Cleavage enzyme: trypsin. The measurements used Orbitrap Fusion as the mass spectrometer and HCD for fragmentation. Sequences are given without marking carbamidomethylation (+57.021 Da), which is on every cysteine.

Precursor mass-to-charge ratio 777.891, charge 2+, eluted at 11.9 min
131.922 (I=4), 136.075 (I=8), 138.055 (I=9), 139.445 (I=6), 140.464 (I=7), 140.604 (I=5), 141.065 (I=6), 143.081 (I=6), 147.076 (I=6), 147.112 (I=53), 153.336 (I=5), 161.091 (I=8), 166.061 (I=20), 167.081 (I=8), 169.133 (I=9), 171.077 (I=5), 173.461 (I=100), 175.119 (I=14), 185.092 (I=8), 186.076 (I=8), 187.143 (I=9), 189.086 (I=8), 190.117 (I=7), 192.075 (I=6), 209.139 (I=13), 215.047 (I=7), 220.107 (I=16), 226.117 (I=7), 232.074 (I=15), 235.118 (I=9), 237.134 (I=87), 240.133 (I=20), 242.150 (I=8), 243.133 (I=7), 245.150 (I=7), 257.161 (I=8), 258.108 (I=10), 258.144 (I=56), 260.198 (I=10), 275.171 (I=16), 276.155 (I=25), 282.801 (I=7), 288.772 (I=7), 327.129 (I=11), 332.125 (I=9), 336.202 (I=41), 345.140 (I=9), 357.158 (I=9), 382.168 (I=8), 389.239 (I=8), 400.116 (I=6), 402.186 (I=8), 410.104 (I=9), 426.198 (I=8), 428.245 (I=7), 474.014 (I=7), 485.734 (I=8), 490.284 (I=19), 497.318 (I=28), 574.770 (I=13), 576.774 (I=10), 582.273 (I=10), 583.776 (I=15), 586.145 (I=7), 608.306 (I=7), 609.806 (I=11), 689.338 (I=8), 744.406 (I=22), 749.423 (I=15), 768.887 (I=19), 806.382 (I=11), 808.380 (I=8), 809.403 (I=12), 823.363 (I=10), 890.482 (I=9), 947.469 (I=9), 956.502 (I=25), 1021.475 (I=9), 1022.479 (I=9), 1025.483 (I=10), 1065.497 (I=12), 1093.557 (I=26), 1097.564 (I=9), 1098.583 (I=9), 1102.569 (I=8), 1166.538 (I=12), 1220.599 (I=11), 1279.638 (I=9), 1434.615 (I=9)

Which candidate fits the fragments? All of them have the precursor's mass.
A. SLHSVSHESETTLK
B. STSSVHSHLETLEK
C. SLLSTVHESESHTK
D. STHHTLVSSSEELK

B, i.e. STSSVHSHLETLEK.

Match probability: 99%
Ions assigned: 147.112 -> y1, 276.155 -> y2, 389.239 -> y3, 490.284 -> y4, 956.502 -> y8, 1093.557 -> y9, 189.086 -> b2, 823.363 -> b8, 1065.497 -> b10, 1166.538 -> b11, 583.776 -> b11++, 1279.638 -> b12, 258.144 -> y2-H2O, 171.077 -> b2-H2O, 258.108 -> b3-H2O, 345.140 -> b4-H2O, 574.770 -> b11-H2O++, 161.091 -> a2, 768.887 -> parent-H2O++